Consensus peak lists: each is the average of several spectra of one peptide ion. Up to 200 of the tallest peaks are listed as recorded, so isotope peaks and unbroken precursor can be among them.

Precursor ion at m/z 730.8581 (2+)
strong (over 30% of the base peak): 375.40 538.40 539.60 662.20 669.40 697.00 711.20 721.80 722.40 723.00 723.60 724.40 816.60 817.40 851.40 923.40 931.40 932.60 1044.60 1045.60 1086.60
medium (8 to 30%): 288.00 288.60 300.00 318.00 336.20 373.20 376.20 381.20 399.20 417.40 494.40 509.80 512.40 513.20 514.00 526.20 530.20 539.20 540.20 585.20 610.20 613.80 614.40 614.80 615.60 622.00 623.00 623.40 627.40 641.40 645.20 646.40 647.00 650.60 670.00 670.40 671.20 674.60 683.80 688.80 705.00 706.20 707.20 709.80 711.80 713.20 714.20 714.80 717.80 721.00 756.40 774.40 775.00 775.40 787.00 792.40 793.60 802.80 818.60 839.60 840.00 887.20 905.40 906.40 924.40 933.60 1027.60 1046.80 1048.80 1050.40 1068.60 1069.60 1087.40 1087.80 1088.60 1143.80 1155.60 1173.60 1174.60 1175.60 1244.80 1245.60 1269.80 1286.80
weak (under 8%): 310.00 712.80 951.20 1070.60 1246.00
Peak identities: 375.40 = y3 +SLR, 538.40 = y4 +Y, 669.40 = y5 +M, 816.60 = y6 +F, 931.40 = y7 +D, 1044.60 = y8 +L, 1143.80 = y9 +V, 1244.80 = y10 +T, 623.00 = y10^2, 417.40 = b4, 530.20 = b5 +L, 792.40 = b7 +DF, 923.40 = b8 +M, 1086.60 = b9 +Y, 1173.60 = b10 +S, 1286.80 = b11 +L, 399.20 = b4-H2O, 512.40 = b5-H2O, 627.40 = b6-H2O, 774.40 = b7-H2O, 905.40 = b8-H2O, 1068.60 = b9-H2O, 1155.60 = b10-H2O, 721.80 = p-H2O^2, 376.20 = y3 isotope, 793.60 = b7 isotope, 906.40 = b8-H2O isotope, 924.40 = b8 isotope, 932.60 = y7 isotope, 1045.60 = y8 isotope, 1087.40 = b9 isotope, 1174.60 = b10 isotope
ID: SETVLDFMYSLR
ID confidence: 99%
Also possible: nothing close
Elemental formula: C65H101N15O21S
Monoisotopic mass: 1459.7017 Da
From protein: Piwi-like protein 1 (piwil1, Q8UVX0)
Location: 274-285
Residues whose order the peaks leave open: S1-E2

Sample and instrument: Taxonomy: Danio rerio. Peptides were fragmented with CID. Fragment m/z values are accurate only to about 0.5.